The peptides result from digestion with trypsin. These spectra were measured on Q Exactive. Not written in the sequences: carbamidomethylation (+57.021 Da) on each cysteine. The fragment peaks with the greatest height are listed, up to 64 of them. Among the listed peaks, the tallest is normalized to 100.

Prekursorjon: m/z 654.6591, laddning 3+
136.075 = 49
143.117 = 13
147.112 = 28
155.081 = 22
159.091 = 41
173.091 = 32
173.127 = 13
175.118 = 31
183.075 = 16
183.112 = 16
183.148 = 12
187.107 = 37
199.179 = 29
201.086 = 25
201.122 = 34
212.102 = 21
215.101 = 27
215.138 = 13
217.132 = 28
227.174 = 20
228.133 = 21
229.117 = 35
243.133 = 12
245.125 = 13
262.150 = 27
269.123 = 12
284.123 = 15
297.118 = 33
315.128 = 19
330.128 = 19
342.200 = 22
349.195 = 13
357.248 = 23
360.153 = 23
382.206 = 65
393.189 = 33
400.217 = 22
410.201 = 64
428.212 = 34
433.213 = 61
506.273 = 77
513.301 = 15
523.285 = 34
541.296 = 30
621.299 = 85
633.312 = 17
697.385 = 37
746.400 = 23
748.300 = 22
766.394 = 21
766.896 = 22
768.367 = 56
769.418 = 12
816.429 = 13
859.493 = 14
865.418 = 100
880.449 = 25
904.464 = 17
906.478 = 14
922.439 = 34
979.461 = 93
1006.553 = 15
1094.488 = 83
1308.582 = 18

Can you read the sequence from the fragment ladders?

The neutral mass calculated from the precursor m/z 654.6591 and charge 3+ is 1960.955 Da.

The y ladder begins at 19.018 (water plus a proton) and is read from the C-terminus:
y1 175.118: +156.100 = R
y2 262.150: +87.032 = S
y3 393.189: +131.039 = M
y4 506.273: +113.084 = L/I
y5 621.299: +115.026 = D
y6 768.367: +147.068 = F
y7 865.418: +97.051 = P
y8 922.439: +57.021 = G
y9 979.461: +57.022 = G
y10 1094.488: +115.027 = D
y12 1308.582: +214.094 = a gap, perhaps D + V
Last y -> MH+ (whole peptide): 653.38 = an unresolved gap

Reading from the N-terminal end, the b series starts at a proton (1.007):
b2 201.086: +200.079 = a gap, perhaps A + E
b(n) 315.128: +114.042 = perhaps N, or G + G
b(n) 428.212: +113.084 = L/I
b(n) 541.296: +113.084 = L/I

Across the two ladders, b 541.296 to the complement of y 1308.582: 113.09 = L/I

Putting the steps together: [gap 200.079][gap 114.042]LLL[gap 214.094]DGGPFDLMSR. This is not a full sequence. L stands for leucine or isoleucine, which have the same mass.

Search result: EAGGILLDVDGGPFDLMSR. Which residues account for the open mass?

The gap of 200.079 is EA, calculated 200.080.
The gap of 114.042 is GG, calculated 114.043.
The gap of 214.094 is DV, calculated 214.095.
Peptide mass: 1960.956 Da (calculated).

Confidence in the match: 0.99
Peaks accounted for: [(865.418, "y(7)"), (979.461, "y(9)"), (621.299, "y(5)"), (1094.488, "y(10)"), (506.273, "y(4)"), (410.201, "b(5)-H2O"), (433.213, "y(7)^2"), (768.367, "y(6)"), (187.107, "internal DV-CO"), (229.117, "internal LD"), (428.212, "b(5)"), (523.285, "b(6)-H2O"), (922.439, "y(8)"), (201.122, "internal LD-CO"), (393.189, "y(3)"), (297.118, "b(4)-H2O"), (173.091, "a(2)"), (175.118, "y(1)"), (541.296, "b(6)"), (199.179, "internal IL-CO"), (215.101, "internal DV"), (262.150, "y(2)"), (201.086, "b(2)"), (360.153, "internal PFD"), (400.217, "a(5)"), (155.081, "internal GP"), (342.200, "internal LLD"), (212.102, "internal GGP"), (228.133, "internal GGI"), (227.174, "internal IL"), (330.128, "internal DVD"), (315.128, "b(4)"), (1308.582, "y(12)"), (183.075, "b(2)-H2O"), (513.301, "a(6)"), (245.125, "y(2)-NH3")]
Looks chimeric with: KEDLIFIFWAPDGAPLK, 3+, precursor 654.02. Ions: y(1) 147.112, y(3) 357.248, y(7) 697.385, b(6) 746.400, b(7) 859.493, b(8) 1006.553